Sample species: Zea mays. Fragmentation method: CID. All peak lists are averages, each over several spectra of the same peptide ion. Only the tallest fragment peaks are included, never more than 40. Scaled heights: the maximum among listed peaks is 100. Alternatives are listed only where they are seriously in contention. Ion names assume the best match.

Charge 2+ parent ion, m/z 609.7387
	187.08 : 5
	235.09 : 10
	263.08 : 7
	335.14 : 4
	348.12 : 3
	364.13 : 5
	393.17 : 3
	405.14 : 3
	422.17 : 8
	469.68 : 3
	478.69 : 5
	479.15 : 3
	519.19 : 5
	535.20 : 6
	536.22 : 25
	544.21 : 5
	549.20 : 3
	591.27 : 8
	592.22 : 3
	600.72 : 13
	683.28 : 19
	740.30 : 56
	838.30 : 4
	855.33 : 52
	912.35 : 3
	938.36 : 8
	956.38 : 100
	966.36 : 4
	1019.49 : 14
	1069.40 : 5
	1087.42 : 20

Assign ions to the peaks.
335.14,y2 +C(+57.02)R
422.17,y3 +S
536.22,y4 +N
683.28,y5 +F
740.30,y6 +G
855.33,y7 +D
956.38,y8 +T
478.69,y8(2+)
1087.42,y9 +M
544.21,y9(2+)
263.08,b2 +MM
364.13,b3 +T
479.15,b4 +D
519.19,y4-NH3
838.30,y7-NH3
938.36,y8-H2O
469.68,y8-H2O(2+)
1069.40,y9-H2O
535.20,y9-H2O(2+)
235.09,a2
600.72,parent-H2O(2+)
348.12,internal MTD
405.14,internal MTDG

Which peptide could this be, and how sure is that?
MMTDGFNSC(+57.02)R (99%)

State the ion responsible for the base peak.
The ion observed at m/z 956.38 is y8. It represents the last 8 residues (TDGFNSCR), charge 1+.